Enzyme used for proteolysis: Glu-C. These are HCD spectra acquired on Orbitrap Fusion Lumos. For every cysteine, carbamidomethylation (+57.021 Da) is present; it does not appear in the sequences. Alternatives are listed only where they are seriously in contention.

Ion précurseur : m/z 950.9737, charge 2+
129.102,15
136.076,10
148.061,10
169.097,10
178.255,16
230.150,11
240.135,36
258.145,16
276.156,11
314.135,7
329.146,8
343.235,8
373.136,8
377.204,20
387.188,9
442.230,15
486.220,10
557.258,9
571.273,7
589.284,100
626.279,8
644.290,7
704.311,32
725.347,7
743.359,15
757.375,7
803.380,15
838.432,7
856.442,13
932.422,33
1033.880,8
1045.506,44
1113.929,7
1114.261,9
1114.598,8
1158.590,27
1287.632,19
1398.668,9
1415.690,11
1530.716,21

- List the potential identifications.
  VSALDQEIIEVDPDTKE, almost certain, 99%

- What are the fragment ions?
  148.061 -> y1 | 169.097 -> b2-18 | 230.150 -> a3 | 240.135 -> b3-18 | 258.145 -> b3 | 276.156 -> y2 | 314.135 -> internal PDT | 373.136 -> internal DQE | 377.204 -> y3 | 387.188 -> internal SALD | 442.230 -> internal PDTK | 486.220 -> internal LDQE | 571.273 -> y5-18 | 589.284 -> y5 | 704.311 -> y6 | 725.347 -> b7-18 | 743.359 -> b7 | 803.380 -> y7 | 838.432 -> b8-18 | 856.442 -> b8 | 932.422 -> y8 | 1045.506 -> y9 | 1158.590 -> y10 | 1287.632 -> y11 | 1398.668 -> y12-17 | 1415.690 -> y12 | 1530.716 -> y13

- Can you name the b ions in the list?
  b3, b7 and b8.

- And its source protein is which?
  Small ribosomal subunit protein eS17 (RPS17, P08708), residues 88 to 104.